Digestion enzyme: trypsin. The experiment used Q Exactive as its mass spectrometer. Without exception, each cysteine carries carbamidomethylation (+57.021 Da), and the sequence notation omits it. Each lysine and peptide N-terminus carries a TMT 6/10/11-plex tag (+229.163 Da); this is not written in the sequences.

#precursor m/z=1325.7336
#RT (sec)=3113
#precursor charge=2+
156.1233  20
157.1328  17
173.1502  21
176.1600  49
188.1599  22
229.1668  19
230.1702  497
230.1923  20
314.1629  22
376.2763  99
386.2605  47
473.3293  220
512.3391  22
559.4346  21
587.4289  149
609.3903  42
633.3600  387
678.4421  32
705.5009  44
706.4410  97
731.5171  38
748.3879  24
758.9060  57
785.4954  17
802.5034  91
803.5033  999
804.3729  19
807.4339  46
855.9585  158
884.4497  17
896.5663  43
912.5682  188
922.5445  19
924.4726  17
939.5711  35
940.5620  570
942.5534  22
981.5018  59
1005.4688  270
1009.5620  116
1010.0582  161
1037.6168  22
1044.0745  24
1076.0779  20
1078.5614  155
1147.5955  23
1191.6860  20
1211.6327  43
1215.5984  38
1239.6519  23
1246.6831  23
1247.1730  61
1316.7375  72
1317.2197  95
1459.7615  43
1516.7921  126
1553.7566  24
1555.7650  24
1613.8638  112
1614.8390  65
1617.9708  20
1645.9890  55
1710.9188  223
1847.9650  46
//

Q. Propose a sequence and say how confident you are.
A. KTDHPPGPKPCDCPK
How sure: high

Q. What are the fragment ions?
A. 230.1702 tag ion, 376.2763 y1+, 473.3293 y2+, 512.3391 internal GPK, 559.4346 a1+, 587.4289 b1+, 609.3903 internal PGPK, 633.3600 y3+, 706.4410 internal PPGPK, 748.3879 y4+, 758.9060 y9++, 785.4954 b3-H2O+, 803.5033 b3+, 807.4339 y10++, 855.9585 y11++, 912.5682 a4+, 922.5445 b4-H2O+, 940.5620 b4+, 1005.4688 y6+, 1009.5620 b12++, 1010.0582 b12++ iso1, 1037.6168 b5+, 1191.6860 b7+, 1316.7375 precursor-H2O++, 1317.2197 precursor-NH3++, 1516.7921 y9+, 1613.8638 y10+, 1645.9890 b9+, 1710.9188 y11+, 1847.9650 y12+

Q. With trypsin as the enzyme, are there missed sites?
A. 1 left uncut: after K1.

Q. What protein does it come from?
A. Ig-like domain-containing protein (A0ABI7Y1J8), residues 236 to 250 (shared; other genes: 14).

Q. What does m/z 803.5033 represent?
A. m/z: 803.5033 | Ion: b3+ | Description: the first 3 residues (KTD), charge 1+

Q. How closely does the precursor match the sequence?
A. -0.6 ppm, based on a calculated m/z of 1325.7344.